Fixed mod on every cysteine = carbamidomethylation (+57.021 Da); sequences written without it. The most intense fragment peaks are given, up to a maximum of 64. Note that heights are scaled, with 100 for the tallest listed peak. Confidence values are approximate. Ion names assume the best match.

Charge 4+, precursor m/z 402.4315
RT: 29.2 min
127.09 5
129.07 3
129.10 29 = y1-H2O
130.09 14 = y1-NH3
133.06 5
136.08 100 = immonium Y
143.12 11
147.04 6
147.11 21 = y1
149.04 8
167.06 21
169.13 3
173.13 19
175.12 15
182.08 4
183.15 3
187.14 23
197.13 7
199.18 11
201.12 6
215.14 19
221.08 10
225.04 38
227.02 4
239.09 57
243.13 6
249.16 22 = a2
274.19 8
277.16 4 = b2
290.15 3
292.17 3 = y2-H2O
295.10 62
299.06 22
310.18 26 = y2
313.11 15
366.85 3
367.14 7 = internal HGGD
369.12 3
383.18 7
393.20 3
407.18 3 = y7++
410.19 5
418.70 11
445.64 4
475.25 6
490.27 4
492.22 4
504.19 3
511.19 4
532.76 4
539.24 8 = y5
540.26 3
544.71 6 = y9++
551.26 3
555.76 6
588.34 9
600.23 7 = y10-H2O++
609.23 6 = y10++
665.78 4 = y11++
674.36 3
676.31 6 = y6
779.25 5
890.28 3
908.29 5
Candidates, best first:
* YILECDHHGGDYK (very high)
PTMs: only the fixed ones
Monoisotopic mass: 1605.6882 Da
Precursor mass error: +5.4 ppm
Intensity explained: 35%
Backbone bonds with an ion: 8 of 12
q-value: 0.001
Protein match: Beta-crystallin A3 (CRYBA1, P05813)
Measured neutral mass: 1605.697 Da

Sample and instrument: Derived from Homo sapiens. Sample conditions: material: lens fiber cells; extract: urea-insoluble fraction; lens region: inner nucleus. Digestion protease: trypsin. Fragmentation by HCD; spectra measured on Q Exactive.